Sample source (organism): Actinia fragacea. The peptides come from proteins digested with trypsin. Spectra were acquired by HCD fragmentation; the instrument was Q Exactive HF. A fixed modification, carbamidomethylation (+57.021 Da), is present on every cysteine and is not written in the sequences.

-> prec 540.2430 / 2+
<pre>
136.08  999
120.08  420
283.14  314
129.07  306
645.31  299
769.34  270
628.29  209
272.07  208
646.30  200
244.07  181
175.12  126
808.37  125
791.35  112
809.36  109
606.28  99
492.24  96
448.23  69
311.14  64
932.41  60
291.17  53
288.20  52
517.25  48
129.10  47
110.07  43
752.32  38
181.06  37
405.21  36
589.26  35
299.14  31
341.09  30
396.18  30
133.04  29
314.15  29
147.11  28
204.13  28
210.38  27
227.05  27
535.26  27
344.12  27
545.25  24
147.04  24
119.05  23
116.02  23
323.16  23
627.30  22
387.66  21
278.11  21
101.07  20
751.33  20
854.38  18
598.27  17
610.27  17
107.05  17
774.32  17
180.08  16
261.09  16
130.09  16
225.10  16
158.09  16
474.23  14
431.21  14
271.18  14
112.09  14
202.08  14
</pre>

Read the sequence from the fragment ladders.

Precursor m/z = 540.2430, charge = 2+, neutral mass = 1078.471 Da.

From a start of water plus a proton (19.018), the y ions read from the C-terminal end:
y1 147.11: +128.09 = K
y2 204.13: +57.02 = G
y3 291.17: +87.04 = S
y4 405.21: +114.04 = N
y5 492.24: +87.03 = S
y6 606.28: +114.04 = N
y7 769.34: +163.06 = Y
y8 932.41: +163.07 = Y
From the final y ion to the full peptide (MH+): 147.07 = F

The matched peptide is FYYNSNSGK, calculated mass 1078.472 Da.

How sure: high, 99%
Peak annotations: F immonium 120.08 | y1-H2O 129.10 | y1-NH3 130.09 | Y immonium 136.08 | y1 147.11 | int. NS 202.08 | y2 204.13 | int. YN 278.11 | a2 283.14 | y3 291.17 | b2 311.14 | y4 405.21 | y5-H2O 474.23 | y5 492.24 | y6-NH3 589.26 | y6 606.28 | y7-H2O 751.33 | y7-NH3 752.32 | y7 769.34 | y8 932.41